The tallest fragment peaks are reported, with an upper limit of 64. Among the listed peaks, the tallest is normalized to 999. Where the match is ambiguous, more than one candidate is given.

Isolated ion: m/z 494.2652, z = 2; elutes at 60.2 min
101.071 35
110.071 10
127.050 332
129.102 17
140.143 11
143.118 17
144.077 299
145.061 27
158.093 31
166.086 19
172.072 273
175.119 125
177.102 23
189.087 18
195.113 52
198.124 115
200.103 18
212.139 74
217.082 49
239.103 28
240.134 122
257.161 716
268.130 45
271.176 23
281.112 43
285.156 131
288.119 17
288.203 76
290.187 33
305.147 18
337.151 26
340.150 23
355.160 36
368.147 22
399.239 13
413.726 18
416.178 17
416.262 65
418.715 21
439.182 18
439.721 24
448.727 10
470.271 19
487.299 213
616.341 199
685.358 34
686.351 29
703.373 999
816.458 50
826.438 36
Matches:
1) (cam)-NLSEAQLR, probability 85%
Precursor error: +1.4 ppm | Intensity explained: 76% | Bonds covered: 7 of 7 | Source protein: Calmodulin-like protein 5 (CALML5, Q9NZT1) | Residues: 43-50 | Measured neutral mass: 986.516 Da | Order not fixed by the main ion series: none
Fragment annotation: y1 (175.119); y2 (288.203); y3 (416.262); y4 (487.299); y5 (616.341); y6 (703.373); y7 (816.458); b1 (172.072); b2 (285.156); y1-NH3 (158.093); y2-NH3 (271.176); y3-NH3 (399.239); y4-NH3 (470.271); y6-H2O (685.358); y6-NH3 (686.351); b2-NH3 (268.130); b3-NH3 (355.160); a1 (144.077); a2 (257.161); internal SE-CO (189.087); internal AQ (200.103); internal SE (217.082); internal SEA (288.119); internal SEAQ (416.178); imm(Q) (101.071)

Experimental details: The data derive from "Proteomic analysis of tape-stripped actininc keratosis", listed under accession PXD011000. Sampled organism(s): Homo sapiens. Sample conditions: material: skin stratum corneum (tape strip); clinical group: normal skin. The digest was prepared with trypsin. Recorded with HCD fragmentation (instrument: Q Exactive).